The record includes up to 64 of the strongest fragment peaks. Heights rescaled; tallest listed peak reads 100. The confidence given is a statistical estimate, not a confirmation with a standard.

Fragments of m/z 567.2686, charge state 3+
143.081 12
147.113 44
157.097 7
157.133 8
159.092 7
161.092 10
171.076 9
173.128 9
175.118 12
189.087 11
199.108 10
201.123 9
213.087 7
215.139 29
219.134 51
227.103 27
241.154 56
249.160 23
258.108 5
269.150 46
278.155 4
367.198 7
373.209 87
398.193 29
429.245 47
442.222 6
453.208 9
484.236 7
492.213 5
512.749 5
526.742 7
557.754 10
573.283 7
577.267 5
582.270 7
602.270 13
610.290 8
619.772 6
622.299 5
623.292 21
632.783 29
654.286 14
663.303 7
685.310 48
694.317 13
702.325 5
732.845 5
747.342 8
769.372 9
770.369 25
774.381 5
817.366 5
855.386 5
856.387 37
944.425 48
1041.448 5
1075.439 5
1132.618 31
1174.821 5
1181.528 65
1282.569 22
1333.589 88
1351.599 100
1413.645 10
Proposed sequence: [Delta:H(2)C(2)]-IEEVKEEDEAEPEK 85%
Monoisotopic mass: 1698.7836 Da
Mass error: +0.2 ppm
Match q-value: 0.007
Protein match: Nop domain-containing protein (nol-58, O45012)
Species: Caenorhabditis elegans
Order not fixed by the main ion series: I1-E2, A10-E11, P12-E13
Peak annotations: 147.113 is y1 +K, 373.209 is y3 +PE, 573.283 is y5 +AE, 702.325 is y6 +E, 817.366 is y7 +D, 1075.439 is y9 +EE, 602.270 is y10 2+ +K, 269.150 is b2 +[Delta:H(2)C(2)]-IE, 398.193 is b3 +E, 442.222 is b7 2+, 484.236 is y4-H2O, 685.310 is y6-NH3, 1413.645 is y12-H2O, 1181.528 is b10-NH3, 241.154 is a2

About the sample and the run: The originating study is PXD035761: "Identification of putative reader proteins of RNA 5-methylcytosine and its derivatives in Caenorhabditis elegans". The sample is from Caenorhabditis elegans. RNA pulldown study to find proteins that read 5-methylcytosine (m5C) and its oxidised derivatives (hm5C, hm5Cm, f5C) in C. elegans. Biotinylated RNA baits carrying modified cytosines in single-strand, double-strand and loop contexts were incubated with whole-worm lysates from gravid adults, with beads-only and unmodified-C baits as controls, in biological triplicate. Sample details: material: whole worm lysate, RNA bait pulldown; time: gravid adult; medium: NGM plates with E. coli HB101. The proteins underwent trypsin digestion. The spectra were recorded on Q Exactive. Note that fragments of known charge are reported as if singly charged.